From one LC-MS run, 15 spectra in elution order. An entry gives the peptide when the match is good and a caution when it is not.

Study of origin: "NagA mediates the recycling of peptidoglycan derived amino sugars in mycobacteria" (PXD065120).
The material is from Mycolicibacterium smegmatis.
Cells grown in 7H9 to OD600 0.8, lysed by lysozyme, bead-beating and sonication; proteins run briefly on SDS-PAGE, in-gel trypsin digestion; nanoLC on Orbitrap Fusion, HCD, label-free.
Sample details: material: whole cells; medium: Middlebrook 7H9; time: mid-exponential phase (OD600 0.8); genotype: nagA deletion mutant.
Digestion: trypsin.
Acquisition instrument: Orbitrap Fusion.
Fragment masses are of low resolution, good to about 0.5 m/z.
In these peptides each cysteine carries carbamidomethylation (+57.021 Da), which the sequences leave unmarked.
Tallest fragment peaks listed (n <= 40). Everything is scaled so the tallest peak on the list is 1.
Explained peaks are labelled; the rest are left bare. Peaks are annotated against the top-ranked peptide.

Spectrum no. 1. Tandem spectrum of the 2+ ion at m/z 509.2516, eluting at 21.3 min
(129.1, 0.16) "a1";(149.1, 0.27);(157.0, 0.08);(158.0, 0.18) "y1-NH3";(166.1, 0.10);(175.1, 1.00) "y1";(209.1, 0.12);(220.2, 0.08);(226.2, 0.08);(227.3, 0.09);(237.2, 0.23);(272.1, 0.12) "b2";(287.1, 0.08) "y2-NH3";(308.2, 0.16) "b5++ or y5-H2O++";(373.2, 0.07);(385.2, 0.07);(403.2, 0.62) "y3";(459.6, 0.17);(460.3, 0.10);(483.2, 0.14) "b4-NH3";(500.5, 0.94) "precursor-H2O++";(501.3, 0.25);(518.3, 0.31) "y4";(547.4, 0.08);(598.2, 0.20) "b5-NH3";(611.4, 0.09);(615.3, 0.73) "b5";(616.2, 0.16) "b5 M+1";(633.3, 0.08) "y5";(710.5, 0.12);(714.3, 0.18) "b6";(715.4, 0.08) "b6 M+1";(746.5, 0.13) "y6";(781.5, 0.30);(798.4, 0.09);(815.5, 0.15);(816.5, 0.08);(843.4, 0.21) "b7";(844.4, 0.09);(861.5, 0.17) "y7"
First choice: RDIDDVER
Chance of being right: 99%

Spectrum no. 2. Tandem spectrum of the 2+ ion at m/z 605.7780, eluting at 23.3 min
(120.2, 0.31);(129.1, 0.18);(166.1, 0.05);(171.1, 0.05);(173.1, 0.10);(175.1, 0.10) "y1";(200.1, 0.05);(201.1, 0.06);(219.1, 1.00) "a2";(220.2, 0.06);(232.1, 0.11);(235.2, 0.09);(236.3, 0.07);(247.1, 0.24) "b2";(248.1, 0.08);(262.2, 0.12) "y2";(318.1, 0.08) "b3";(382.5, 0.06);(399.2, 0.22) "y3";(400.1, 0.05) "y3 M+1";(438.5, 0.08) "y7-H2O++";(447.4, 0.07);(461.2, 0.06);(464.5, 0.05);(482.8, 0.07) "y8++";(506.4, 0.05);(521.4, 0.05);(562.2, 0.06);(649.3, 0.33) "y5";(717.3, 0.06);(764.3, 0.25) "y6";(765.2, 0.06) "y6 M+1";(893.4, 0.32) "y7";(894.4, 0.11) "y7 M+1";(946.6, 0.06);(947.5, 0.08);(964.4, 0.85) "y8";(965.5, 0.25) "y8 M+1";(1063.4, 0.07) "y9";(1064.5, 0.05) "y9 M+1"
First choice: FVAEDSYHSR
Chance of being right: 99%

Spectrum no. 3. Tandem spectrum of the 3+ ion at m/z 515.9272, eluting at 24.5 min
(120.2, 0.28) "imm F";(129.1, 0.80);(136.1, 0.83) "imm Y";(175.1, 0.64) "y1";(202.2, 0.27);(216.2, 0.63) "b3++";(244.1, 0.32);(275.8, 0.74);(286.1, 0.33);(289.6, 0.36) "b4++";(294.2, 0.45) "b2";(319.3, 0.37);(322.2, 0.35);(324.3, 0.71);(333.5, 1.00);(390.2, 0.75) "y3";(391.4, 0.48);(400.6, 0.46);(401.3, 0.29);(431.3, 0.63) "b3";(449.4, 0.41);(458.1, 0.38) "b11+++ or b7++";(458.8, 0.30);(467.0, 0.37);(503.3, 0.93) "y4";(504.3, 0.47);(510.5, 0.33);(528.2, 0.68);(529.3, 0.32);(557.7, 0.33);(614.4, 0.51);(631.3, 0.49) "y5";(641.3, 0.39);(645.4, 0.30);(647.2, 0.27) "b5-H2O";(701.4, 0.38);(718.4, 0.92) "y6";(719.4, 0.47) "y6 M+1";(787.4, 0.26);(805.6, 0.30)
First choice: HRHFSYSQLSQR
Chance of being right: 99%

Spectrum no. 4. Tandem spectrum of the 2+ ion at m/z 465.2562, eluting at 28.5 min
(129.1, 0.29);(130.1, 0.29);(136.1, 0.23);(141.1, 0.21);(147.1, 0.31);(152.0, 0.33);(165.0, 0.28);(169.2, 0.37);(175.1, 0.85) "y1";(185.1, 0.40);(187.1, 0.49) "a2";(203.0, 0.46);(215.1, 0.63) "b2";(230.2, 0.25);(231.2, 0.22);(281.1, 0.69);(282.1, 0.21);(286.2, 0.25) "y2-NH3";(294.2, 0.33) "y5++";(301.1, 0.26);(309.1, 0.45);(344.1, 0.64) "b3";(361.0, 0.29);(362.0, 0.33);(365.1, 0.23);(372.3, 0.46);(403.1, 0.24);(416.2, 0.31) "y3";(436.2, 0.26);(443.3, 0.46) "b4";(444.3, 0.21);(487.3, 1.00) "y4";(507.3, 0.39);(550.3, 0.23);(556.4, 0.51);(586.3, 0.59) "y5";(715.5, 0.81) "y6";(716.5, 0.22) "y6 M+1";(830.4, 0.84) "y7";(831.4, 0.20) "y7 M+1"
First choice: VDEVALQR
Chance of being right: 99%

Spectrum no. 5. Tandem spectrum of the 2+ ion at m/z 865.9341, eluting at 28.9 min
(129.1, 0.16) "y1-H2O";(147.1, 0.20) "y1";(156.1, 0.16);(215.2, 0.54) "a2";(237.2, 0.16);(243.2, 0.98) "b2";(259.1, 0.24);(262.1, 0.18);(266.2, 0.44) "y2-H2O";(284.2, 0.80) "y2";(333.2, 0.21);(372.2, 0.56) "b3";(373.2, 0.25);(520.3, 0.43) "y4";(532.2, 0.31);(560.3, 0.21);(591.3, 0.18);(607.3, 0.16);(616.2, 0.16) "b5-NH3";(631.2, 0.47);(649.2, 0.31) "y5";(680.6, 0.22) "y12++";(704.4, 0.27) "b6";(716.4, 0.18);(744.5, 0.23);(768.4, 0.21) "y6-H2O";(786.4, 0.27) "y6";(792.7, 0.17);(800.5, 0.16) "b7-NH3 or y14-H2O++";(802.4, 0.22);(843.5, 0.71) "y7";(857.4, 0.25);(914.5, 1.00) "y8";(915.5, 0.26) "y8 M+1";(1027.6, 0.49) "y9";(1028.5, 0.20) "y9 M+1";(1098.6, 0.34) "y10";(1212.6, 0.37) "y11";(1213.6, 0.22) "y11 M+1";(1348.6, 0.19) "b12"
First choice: IEEFNALAGHEHVHK
Chance of being right: 99%

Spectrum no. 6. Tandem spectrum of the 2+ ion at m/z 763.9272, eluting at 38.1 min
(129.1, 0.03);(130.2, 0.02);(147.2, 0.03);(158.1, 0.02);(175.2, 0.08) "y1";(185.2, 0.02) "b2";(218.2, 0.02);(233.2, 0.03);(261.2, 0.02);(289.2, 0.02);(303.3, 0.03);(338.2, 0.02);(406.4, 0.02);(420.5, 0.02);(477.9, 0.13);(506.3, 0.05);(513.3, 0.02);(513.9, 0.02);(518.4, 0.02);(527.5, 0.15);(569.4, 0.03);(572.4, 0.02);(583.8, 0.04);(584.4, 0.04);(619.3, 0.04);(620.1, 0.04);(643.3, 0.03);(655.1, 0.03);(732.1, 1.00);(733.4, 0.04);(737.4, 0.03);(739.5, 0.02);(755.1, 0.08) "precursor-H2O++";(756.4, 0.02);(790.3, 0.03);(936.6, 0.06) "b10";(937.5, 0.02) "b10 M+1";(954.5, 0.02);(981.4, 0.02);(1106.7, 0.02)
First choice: LAIAAAGRPDVVAM[+15.9949]R
Chance of being right: 90%

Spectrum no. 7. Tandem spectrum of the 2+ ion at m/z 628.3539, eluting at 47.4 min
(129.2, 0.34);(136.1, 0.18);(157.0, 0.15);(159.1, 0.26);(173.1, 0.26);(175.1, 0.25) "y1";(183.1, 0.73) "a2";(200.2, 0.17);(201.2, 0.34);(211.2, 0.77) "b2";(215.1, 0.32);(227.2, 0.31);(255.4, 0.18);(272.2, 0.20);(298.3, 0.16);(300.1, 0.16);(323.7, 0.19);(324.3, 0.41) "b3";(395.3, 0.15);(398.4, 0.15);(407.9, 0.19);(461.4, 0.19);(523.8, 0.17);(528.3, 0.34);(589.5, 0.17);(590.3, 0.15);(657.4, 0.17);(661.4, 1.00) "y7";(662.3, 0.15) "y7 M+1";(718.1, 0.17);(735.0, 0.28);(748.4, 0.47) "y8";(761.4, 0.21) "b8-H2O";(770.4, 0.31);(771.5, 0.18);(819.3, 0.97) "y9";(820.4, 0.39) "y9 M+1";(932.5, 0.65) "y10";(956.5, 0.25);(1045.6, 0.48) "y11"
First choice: LPLLASPSSGGTR
Chance of being right: 99%

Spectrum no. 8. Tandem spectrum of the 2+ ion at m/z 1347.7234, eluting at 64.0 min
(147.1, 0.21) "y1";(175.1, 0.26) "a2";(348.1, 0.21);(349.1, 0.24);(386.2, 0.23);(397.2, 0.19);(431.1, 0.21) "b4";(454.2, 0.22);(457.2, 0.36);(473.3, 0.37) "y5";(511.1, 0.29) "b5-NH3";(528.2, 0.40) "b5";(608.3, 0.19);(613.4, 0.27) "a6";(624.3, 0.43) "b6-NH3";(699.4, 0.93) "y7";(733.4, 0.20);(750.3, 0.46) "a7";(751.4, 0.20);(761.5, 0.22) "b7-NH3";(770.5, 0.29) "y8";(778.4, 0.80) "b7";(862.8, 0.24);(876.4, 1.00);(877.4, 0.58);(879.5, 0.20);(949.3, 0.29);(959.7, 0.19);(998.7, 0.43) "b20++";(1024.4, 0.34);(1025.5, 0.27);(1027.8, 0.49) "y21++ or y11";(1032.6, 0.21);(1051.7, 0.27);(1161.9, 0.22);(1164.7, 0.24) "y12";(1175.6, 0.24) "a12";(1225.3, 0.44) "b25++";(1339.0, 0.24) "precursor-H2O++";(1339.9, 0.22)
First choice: AMNNPIHPTGGITILHGSLAPEGAVVK
Chance of being right: 90%

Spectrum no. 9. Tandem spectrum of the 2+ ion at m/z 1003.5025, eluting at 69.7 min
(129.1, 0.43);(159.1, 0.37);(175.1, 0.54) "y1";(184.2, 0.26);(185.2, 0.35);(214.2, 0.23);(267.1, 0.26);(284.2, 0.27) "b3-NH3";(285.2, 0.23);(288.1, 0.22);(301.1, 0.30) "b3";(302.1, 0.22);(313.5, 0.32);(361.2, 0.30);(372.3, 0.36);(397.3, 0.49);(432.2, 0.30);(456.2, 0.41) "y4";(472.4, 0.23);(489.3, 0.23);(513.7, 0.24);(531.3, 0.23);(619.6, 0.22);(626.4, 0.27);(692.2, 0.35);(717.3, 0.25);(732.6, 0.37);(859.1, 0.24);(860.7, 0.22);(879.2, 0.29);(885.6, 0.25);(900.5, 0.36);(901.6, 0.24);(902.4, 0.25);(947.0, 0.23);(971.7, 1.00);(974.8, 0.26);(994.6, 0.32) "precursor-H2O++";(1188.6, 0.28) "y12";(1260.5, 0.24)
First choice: DKGVVGFDIAGAEAGYPPSR
Chance of being right: 90%

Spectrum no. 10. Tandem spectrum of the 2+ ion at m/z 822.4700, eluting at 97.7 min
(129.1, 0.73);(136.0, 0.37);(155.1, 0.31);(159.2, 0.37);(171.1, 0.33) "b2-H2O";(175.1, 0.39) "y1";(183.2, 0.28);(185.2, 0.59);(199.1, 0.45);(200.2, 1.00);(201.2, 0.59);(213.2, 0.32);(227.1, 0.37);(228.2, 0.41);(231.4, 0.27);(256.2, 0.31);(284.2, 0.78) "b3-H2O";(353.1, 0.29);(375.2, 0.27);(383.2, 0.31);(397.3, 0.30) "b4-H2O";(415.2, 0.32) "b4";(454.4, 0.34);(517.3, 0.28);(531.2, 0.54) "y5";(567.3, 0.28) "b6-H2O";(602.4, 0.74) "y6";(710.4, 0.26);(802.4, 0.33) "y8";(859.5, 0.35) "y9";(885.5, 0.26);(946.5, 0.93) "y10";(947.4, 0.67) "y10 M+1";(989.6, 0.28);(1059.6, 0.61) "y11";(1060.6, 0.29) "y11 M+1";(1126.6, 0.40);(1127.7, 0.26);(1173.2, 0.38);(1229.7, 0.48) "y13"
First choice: STLLGLISGTVAPTTGR
Chance of being right: 99%

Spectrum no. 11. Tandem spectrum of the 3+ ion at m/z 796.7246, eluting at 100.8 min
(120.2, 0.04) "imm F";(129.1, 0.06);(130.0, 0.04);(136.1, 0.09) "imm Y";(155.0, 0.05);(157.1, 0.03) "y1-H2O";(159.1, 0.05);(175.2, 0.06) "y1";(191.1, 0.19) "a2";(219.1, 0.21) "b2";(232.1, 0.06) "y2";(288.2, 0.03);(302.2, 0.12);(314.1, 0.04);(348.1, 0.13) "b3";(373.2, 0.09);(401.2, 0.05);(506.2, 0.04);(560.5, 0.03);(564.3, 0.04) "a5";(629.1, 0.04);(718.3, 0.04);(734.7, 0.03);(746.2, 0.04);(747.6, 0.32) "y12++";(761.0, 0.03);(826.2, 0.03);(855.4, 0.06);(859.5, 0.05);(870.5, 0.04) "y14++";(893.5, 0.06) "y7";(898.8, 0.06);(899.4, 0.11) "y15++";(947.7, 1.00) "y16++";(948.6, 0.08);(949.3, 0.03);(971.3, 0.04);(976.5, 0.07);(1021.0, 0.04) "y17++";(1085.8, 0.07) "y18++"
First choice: AFEFPGFVPAYIRPQFCEGR
Chance of being right: 90%

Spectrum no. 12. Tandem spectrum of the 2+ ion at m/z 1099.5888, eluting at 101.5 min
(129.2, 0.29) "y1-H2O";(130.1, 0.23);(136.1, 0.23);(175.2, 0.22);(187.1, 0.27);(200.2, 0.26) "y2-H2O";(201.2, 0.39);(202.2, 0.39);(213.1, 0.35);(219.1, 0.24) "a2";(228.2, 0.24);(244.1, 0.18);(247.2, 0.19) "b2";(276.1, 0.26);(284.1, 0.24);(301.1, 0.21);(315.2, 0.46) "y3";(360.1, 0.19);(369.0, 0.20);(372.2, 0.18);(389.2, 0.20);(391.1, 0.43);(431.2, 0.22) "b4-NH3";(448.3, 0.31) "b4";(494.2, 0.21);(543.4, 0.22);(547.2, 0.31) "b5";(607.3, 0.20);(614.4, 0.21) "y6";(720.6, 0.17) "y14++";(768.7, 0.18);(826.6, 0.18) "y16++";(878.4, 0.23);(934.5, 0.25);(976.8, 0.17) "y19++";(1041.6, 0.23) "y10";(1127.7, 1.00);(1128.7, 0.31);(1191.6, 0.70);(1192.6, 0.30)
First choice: FVSNVDPADLVAKLDGLEPAK
Chance of being right: 90%

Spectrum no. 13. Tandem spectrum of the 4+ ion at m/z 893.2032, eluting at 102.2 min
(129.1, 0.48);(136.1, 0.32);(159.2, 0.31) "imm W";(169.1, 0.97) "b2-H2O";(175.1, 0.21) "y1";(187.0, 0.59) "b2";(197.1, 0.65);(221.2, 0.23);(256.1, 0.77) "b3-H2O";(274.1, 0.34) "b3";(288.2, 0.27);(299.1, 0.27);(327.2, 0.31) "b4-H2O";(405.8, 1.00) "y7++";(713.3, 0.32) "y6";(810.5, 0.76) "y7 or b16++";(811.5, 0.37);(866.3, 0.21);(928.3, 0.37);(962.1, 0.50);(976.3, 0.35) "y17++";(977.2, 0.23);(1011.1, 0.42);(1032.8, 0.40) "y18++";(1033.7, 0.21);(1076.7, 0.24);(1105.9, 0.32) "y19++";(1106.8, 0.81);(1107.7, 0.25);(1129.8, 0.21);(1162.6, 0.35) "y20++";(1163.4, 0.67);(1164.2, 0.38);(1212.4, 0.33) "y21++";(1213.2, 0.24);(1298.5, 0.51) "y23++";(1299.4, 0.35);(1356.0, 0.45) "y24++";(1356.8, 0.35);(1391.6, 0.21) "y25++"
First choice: GESAPVFTADGDVLFLAVRPTEDDEKPPAALWR
Chance of being right: 90%

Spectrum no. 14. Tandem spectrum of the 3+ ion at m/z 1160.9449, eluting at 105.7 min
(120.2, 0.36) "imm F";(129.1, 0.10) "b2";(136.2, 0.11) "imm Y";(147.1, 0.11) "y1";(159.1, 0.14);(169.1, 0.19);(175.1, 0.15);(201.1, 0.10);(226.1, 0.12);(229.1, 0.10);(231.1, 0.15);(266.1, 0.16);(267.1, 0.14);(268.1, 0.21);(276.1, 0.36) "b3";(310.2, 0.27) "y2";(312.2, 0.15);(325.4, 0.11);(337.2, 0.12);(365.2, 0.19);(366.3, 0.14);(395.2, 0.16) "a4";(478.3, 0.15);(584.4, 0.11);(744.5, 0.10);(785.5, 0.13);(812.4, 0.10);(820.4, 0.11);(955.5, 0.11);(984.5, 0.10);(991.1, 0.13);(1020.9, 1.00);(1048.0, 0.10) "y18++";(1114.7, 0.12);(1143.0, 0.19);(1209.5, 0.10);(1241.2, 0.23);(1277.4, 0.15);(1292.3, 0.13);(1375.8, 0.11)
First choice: GAFFPPAVLTGVTEDNPVYRQELFGPVAVVYK
Chance of being right: 60%

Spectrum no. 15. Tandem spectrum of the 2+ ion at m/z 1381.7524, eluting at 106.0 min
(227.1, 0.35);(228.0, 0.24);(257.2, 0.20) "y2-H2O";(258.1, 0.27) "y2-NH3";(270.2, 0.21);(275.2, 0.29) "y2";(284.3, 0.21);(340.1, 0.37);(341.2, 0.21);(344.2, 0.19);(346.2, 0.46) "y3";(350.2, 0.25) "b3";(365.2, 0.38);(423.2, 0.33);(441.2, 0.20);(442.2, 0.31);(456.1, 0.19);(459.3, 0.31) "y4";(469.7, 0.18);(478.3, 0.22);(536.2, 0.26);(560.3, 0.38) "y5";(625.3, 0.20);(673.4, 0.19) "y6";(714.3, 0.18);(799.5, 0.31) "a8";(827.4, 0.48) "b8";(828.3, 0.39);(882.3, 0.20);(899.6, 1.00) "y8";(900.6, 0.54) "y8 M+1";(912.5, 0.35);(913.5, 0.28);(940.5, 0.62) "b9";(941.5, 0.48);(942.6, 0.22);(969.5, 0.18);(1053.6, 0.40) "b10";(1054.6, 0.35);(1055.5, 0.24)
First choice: YGELLGGHLIGPDVSELLPELTLAQK
Chance of being right: 90%